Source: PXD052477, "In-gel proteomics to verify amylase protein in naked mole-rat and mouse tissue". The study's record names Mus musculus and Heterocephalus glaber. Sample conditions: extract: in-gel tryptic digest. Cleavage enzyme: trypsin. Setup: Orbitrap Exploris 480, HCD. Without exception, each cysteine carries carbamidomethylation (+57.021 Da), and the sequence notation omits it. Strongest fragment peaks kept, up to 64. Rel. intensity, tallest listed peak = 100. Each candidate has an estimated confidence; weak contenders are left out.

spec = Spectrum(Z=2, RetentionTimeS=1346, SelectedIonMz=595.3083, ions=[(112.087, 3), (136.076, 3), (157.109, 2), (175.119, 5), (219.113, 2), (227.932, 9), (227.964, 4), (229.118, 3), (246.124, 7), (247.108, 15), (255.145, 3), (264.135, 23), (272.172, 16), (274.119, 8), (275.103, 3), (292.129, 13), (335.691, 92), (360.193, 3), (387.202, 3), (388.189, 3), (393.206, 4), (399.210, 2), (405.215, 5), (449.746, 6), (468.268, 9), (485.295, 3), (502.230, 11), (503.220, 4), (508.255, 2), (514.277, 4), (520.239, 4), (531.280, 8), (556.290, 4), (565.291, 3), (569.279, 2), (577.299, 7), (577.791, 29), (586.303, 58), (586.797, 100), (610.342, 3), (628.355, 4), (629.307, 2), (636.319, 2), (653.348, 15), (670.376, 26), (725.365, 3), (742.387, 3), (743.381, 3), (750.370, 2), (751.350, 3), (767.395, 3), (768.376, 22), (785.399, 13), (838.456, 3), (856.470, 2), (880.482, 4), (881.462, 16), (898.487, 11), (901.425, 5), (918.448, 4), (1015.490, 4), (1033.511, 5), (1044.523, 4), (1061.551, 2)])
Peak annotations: 175.119: y1 +R, 272.172: y2 +P, 485.295: y4 +GR, 670.376: y6 +GQ, 335.691: y6(2+), 785.399: y7 +D, 393.206: y7(2+), 898.487: y8 +I, 449.746: y8(2+), 1061.551: y9 +Y, 531.280: y9(2+), 292.129: b2 +QY, 405.215: b3 +I, 520.239: b4 +D, 918.448: b8, 1015.490: b9 +P, 508.255: b9(2+), 157.109: y1-18, 255.145: y2-17, 468.268: y4-17, 653.348: y6-17, 767.395: y7-18, 768.376: y7-17, 880.482: y8-18, 881.462: y8-17, 1044.523: y9-17, 274.119: b2-18, 275.103: b2-17, 387.202: b3-18, 388.189: b3-17, 502.230: b4-18, 503.220: b4-17, 901.425: b8-17, 264.135: a2, 586.303: prec-18(2+), 586.797: prec-17(2+), 229.118: internal-ID, 399.210: internal-GQGR, 112.087: imm. R-17, 136.076: imm. Y
ID: QYIDGQGRPR [99%]
Modifications: none
Molecular formula: C50H80N18O16
Theoretical neutral mass: 1188.6000 Da
Precursor error: +1.7 ppm
Intensity explained: 81%
Neutral mass: 1188.602 Da
Termini: one end was not made by the enzyme
Stretches of unproven order: G5-Q6, G7-R8